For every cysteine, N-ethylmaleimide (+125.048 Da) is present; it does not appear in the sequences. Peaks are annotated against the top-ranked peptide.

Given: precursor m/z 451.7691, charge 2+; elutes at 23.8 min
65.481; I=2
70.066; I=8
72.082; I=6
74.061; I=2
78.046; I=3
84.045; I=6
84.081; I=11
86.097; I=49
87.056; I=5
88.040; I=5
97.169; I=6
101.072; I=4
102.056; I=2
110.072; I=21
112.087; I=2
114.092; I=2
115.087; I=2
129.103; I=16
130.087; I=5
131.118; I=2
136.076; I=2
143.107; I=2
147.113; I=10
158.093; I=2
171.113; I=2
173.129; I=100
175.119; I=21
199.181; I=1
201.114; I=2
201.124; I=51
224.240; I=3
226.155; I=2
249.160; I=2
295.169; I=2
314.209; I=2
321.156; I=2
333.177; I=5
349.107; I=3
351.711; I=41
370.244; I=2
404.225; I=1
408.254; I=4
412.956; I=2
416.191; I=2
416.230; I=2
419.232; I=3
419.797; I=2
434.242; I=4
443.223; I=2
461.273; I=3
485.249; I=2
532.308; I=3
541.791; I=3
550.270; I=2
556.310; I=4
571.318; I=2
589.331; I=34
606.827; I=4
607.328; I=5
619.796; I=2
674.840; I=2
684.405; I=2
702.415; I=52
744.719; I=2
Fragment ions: y1 +K at 147.113, y3 +GE at 333.177, y4 +K at 461.273, y5 +A at 532.308, y6 +G at 589.331, y6^2+ at 295.169, y7 +I at 702.415, y7^2+ at 351.711, y8^2+ +I at 408.254, b2 +SI at 201.124, b3 +I at 314.209, y1-H2O at 129.103, y1-NH3 at 130.087, y6-H2O at 571.318, y7-H2O at 684.405, a2 at 173.129, IG internal at 171.113, IGAK internal at 370.244, E-H2O immonium at 84.045, K-NH3 immonium at 84.081, L/I immonium at 86.097, E immonium at 102.056
Interpretation: SIIGAKGEK [firm]
Mods: none; Elemental formula: C39H71N11O13; Calculated mass: 901.5233 Da; Error: +0.4 ppm; Share of listed intensity explained: 73%; Backbone bonds with an ion: 7 of 8; Protein match: Drosophila dodeca-satellite protein 1 (Dp1, Q9U982); Observed mass: 901.524 Da; Order taken from the database: G7-E8

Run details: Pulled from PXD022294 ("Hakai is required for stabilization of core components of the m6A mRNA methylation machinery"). Origin (species): Drosophila melanogaster. Experimental condition: strain: S2R+; material: cells; genotype: control knockdown (lacZ dsRNA). Proteolysis: trypsin. MS/MS on Q Exactive Plus, fragmentation by HCD.